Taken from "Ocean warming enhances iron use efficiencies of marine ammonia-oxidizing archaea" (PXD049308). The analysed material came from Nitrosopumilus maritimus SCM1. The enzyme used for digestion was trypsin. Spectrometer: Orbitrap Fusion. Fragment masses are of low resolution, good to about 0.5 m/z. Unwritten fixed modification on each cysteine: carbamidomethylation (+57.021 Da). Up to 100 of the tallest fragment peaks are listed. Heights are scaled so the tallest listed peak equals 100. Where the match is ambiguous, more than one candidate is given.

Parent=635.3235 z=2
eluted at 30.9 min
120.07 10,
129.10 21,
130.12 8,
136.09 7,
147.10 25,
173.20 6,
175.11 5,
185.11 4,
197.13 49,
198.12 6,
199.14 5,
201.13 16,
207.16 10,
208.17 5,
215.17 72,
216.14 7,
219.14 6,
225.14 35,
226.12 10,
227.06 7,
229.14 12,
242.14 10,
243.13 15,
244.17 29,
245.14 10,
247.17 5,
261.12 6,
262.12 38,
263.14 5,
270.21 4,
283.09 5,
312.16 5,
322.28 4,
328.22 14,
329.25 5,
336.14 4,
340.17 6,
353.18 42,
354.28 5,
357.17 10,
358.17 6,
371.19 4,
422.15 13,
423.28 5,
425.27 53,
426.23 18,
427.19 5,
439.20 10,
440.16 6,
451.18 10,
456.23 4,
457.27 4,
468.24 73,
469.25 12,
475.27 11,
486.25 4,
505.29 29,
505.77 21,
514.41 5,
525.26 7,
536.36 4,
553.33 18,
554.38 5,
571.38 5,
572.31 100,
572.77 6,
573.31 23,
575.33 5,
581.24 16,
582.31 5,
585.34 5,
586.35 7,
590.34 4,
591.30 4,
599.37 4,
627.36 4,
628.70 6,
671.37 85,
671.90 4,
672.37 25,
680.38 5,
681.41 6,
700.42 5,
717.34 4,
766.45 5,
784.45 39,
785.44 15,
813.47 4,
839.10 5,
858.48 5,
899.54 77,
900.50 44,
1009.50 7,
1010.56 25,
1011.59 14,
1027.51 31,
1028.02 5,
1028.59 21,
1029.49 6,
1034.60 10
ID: ELQDIVFYDK - very high
PTMs: none
Formula: C59H88N12O19
Precursor mass error: +2.8 ppm
Matched intensity: 60%
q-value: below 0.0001
Source protein: 6-pyruvoyl tetrahydropterin synthase (Nmar_1469, A9A4R1)
Position in protein: 104-113
Protein's organism: Nitrosopumilus maritimus
Order not shown by the fragments: E1-L2
Fragment matches: 147.10 y1 +K | 262.12 y2 +D | 425.27 y3 +Y | 572.31 y4 +F | 671.37 y5 +V | 784.45 y6 +I | 899.54 y7 +D | 1027.51 y8 +Q | 243.13 b2 +EL | 371.19 b3 +Q | 486.25 b4 +D | 599.37 b5 +I | 129.10 y1-18 | 244.17 y2-18 | 766.45 y6-18 | 1009.50 y8-18 | 1010.56 y8-17 | 225.14 b2-18 | 353.18 b3-18 | 468.24 b4-18 | 581.24 b5-18 | 680.38 b6-18 | 681.41 b6-17 | 215.17 a2 | 120.07 immonium F | 136.09 immonium Y | 426.23 y3 iso1 | 785.44 y6 iso1 | 900.50 y7 iso1 | 1011.59 y8-17 iso1